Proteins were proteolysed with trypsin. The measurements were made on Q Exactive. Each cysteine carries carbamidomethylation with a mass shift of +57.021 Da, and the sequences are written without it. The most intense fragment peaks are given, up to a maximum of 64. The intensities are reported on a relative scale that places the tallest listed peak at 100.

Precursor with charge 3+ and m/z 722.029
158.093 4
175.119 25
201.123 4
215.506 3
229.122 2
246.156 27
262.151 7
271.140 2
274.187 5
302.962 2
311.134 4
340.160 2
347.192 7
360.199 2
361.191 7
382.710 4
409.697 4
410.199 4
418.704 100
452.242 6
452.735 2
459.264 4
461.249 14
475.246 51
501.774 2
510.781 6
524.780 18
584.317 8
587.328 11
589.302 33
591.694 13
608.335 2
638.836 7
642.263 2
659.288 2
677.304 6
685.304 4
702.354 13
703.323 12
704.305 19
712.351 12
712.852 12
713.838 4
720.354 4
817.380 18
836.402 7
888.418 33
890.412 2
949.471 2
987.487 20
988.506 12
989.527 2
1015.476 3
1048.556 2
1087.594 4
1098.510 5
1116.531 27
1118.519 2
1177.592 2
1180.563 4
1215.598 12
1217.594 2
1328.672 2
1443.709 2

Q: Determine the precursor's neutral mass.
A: Taking the proton mass 1.00728 off the m/z and then multiplying by 3 gives 2163.065 Da.

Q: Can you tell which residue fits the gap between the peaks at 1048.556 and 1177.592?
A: The difference is 129.036, which corresponds to glutamate (E), residue mass 129.043.

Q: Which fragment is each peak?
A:
418.704  b8++
475.246  b9++
589.302  b11++
888.418  y8
1116.531  y10
246.156  y2
175.119  y1
987.487  y9
817.380  y7
524.780  b10++
702.354  y6
1215.598  y11
587.328  y5
584.317  b6
836.402  b8
361.191  b7++
638.836  b12++
1098.510  y10-H2O
713.838  y13-NH3++
410.199  b8-H2O++ iso1
409.697  b8-H2O++
158.093  y1-NH3
459.264  y4
1177.592  b11
1328.672  y12
360.199  y3
1048.556  b10
1443.709  y13

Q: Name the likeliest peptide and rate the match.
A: {"LRDAAGHDLVEVADDQVNAR": 0.99}

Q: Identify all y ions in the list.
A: y1, y2, y3, y4, y5, y6, y7, y8, y9, y10, y11, y12 and y13.

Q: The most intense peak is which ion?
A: Identity of m/z 418.704: b8++ - the first 8 residues (LRDAAGHD), charge 2+.

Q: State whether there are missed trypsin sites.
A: Yes: after R2 (1 in all).